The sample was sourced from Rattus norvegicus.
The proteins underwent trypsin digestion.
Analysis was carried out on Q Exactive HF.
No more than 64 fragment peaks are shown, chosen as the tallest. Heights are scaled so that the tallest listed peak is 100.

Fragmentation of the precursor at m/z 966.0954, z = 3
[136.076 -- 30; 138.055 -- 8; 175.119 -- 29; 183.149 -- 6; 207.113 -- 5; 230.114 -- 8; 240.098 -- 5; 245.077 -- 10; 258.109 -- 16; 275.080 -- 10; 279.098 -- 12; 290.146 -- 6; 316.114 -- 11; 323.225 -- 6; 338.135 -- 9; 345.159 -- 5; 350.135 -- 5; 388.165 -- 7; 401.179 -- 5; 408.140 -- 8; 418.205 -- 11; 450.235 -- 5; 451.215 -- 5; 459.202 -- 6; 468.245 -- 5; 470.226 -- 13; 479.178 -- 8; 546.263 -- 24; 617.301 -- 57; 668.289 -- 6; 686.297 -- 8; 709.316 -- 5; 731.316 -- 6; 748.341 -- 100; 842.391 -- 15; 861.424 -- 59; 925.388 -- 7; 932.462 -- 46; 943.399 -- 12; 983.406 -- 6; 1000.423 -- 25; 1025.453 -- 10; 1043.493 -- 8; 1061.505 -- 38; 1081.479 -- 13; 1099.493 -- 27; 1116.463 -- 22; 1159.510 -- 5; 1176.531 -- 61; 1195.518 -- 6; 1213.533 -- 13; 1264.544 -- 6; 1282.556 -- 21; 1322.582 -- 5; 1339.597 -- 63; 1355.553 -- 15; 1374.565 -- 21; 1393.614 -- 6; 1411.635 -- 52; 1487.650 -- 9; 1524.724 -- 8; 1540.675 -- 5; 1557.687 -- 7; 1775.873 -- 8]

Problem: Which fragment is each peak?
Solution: 175.119: y1, 290.146: y2, 418.205: y3, 546.263: y4, 617.301: y5, 748.341: y6, 861.424: y7, 932.462: y8, 1061.505: y9, 1176.531: y10, 1339.597: y11, 258.109: b2, 468.245: b4, 943.399: b9, 1000.423: b10, 1099.493: b11, 1213.533: b12, 1557.687: b15, 401.179: y3-17, 731.316: y6-17, 1043.493: y9-18, 1159.510: y10-17, 1393.614: y12-17, 240.098: b2-18, 338.135: b3-17, 450.235: b4-18, 451.215: b4-17, 709.316: b7-18, 925.388: b9-18, 1081.479: b11-18, 1195.518: b12-18, 1355.553: b13-18, 230.114: a2, 245.077: int. DE, 275.080: int. NC(+57.02), 279.098: int. YD, 316.114: int. DEA, 345.159: int. C(+57.02)LA, 350.135: int. AYD, 388.165: int. NC(+57.02)L, 408.140: int. YDE, 459.202: int. NC(+57.02)LA, 470.226: int. PLGSD, 479.178: int. AYDE, 136.076: imm Y

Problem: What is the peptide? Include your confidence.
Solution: QEPLGSDSEGVNC(+57.02)LAYDEAIMAQQDR [confident]